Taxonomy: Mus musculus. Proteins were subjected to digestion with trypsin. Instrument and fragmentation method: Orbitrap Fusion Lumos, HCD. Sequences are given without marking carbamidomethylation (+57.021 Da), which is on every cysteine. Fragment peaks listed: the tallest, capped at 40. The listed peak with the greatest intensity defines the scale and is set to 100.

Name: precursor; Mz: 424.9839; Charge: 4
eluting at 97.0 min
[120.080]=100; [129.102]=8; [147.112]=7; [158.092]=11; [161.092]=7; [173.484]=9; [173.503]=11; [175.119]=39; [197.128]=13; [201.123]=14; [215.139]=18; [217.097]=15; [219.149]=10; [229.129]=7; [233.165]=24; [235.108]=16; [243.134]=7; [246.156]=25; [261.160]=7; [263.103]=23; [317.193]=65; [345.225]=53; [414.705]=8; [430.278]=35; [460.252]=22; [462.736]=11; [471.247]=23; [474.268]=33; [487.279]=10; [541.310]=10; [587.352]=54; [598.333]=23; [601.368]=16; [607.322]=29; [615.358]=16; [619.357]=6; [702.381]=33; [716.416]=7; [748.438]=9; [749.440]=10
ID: LFDDHKNVLGQLAAR
Certainty: good
Modified residues: none | Elemental formula: C75H121N23O22 | Calculated monoisotopic mass: 1695.9057 Da | Intensity explained: 48% | Bond coverage: 6 of 14 | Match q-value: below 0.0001
Peak assignments:
  120.080 imm. F
  158.092 y1-NH3
  175.119 y1
  229.129 y2-NH3
  233.165 a2
  235.108 internal FD-CO
  246.156 y2
  261.160 b2
  263.103 internal FD
  317.193 y3
  430.278 y4
  541.310 y5-NH3
  598.333 y6-NH3
  615.358 y6